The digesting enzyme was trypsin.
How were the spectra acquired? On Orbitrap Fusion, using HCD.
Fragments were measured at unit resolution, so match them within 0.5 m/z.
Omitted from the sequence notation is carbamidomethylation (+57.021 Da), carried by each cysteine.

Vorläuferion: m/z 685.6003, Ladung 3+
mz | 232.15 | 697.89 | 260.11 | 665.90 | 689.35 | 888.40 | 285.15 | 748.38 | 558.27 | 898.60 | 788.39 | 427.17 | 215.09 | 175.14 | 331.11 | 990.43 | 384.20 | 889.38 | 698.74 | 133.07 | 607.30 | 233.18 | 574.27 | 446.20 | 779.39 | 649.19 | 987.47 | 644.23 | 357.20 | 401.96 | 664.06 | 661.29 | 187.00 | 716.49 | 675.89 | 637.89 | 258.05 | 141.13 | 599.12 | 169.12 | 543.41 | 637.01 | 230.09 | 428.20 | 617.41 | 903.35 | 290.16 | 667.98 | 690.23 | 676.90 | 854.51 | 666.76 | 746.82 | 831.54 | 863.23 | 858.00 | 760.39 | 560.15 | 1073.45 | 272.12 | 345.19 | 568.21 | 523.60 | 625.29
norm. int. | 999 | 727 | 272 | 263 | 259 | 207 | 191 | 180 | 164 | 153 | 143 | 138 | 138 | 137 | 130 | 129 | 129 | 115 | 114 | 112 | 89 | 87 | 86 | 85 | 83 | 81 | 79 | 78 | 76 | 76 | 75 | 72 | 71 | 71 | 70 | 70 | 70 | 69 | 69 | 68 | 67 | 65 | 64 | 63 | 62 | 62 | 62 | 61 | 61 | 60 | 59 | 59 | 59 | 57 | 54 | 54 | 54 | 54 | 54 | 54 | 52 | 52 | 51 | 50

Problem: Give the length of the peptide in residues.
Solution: Length: 17 residues.

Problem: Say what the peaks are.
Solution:
- a1+, 133.07
- y1+, 175.14
- a2+, 232.15
- b2+, 260.11
- y2-H2O+, 272.12
- y2+, 290.16
- b3+ or y8+++, 331.11
- y5++, 345.19
- y3+, 427.17
- b4+, 446.20
- y4+, 558.27
- b11-H2O++, 625.29
- b6-NH3+, 644.23
- y10++, 649.19
- b6+, 661.29
- y5+, 689.35
- y5+ iso1, 690.23
- y11++, 697.89
- y12++, 748.38
- y6+, 788.39
- y15++, 898.60
- y7+, 903.35
- y8+, 990.43

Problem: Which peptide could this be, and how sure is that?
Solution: CVADNTPCM[Oxidation]SDVMMHDR
How sure: very high
Other possibilities: -